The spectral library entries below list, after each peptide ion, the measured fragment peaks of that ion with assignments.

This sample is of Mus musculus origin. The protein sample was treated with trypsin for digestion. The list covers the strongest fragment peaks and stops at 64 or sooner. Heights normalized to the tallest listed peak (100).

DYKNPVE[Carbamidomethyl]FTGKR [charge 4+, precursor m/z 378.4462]
110.072 11
120.081 100 immonium F
129.102 55
130.086 9
136.076 35 immonium Y
147.113 13
159.077 16 int(TG)
162.091 5
169.133 15 int(PV-28)
175.119 40 y_1
177.102 4
185.165 9
191.081 4
197.129 7 int(PV)
203.102 9
207.113 18
208.108 5
217.097 5
226.118 6
231.113 9
231.145 6 y_4(2+)
235.107 6
244.166 7
251.103 25 a_2
258.146 5 int(VE[Carbamidomethyl]-28)
260.197 5
286.139 6 int(VE[Carbamidomethyl])
288.134 10 int(FTG-18)
288.202 4
303.214 5 y_2
304.679 4 y_5(2+)
306.144 8 int(FTG)
321.156 4
330.850 21 y_8(3+)
338.183 7
351.191 8
357.514 6
360.195 45
360.237 22 y_3
380.194 5
382.193 7
383.194 7 int(PVE[Carbamidomethyl])
388.705 28 y_6-18(2+)
397.709 17 y_6(2+)
407.191 8 b_3
447.245 11 y_7(2+)
451.269 9
461.283 34 y_4
495.773 13 y_8(2+)
503.220 6 b_4-18
504.205 6 b_4-17
521.235 31 b_4
522.307 31
544.346 4
591.328 4 y_5-17
601.260 5 b_5-17
608.351 26 y_5
609.337 51
618.290 5 b_5
619.320 5
684.446 4
719.385 6
794.415 14 y_6
893.480 4 y_7
Certainty: 0.90

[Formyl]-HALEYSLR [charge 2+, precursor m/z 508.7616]
102.056 4 immonium E
110.072 100 immonium H
115.051 7
120.081 27
129.102 22
130.087 7
132.080 12
136.075 12 immonium Y
138.066 11 a_1
143.118 4
147.113 10
158.092 9 y_1-17
159.092 8
166.061 91 b_1
173.128 4 int(SL-28)
175.119 36 y_1
181.109 7
187.086 10
187.107 5
187.144 4
201.123 8 int(SL)
209.103 32 a_2
215.139 5 int(LE-28)
219.088 21 b_2-18
237.098 70 b_2
243.134 9 int(LE)
246.124 33
251.151 7
271.177 4 y_2-17
274.119 17
298.098 12
304.177 5
315.643 5
319.122 5
322.188 7 a_3
349.182 7
350.182 12 b_3
358.207 5 y_3-17
375.236 7 y_3
411.181 9
448.252 11
465.223 4
479.225 8 b_4
493.221 21
494.767 15
499.755 61 p-18(2+)
521.267 5 y_4-17
538.299 32 y_4
544.317 10
567.765 8
568.262 15
595.319 4
630.279 23
649.319 8
649.797 5
667.340 49 y_5
743.363 17
744.380 4
774.429 6
780.423 82 y_6
806.371 4
851.462 55 y_7
852.454 6
861.449 14
Certainty: 0.90